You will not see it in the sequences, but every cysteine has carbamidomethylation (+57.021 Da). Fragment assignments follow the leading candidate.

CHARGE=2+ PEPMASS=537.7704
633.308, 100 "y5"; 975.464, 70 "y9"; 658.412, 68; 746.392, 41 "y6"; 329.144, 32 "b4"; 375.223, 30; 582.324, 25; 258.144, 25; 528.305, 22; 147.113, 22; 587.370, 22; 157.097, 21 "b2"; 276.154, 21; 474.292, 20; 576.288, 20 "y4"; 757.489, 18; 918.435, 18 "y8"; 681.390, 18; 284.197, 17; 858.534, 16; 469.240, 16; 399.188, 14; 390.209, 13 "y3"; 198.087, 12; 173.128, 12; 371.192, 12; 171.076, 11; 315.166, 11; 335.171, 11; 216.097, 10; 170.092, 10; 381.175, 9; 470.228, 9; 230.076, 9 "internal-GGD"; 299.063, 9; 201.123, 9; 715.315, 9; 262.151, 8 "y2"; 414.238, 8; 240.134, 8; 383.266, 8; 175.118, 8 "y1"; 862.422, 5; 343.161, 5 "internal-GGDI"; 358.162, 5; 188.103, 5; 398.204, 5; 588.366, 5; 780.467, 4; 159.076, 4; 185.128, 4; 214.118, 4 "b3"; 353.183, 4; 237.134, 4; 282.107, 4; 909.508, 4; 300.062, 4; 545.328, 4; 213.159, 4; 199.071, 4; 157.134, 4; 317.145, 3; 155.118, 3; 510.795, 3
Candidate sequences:
#1 VGGDIGWQSR - confident, 99%
Molecular formula: C46H71N15O15
Precursor error: +0.8 ppm
Explained intensity: 37%
Bond coverage: 9 of 9
Protein: peptidylprolyl isomerase (B9G79_00065, A0A1Z3N3N2)
Protein positions: 178-187
Species: Bdellovibrio bacteriovorus
Neutral mass: 1073.526 Da
Termini: one end was not made by the enzyme
Stretches of unproven order: none

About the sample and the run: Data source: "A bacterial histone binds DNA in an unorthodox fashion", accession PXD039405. Conditions of this sample: organism: Bdellovibrio bacteriovorus; material: cells; extract: whole cell extract; method: Q Exactive, HCD, 120 min gradient. The protease used was trypsin. Which fragmentation method? HCD.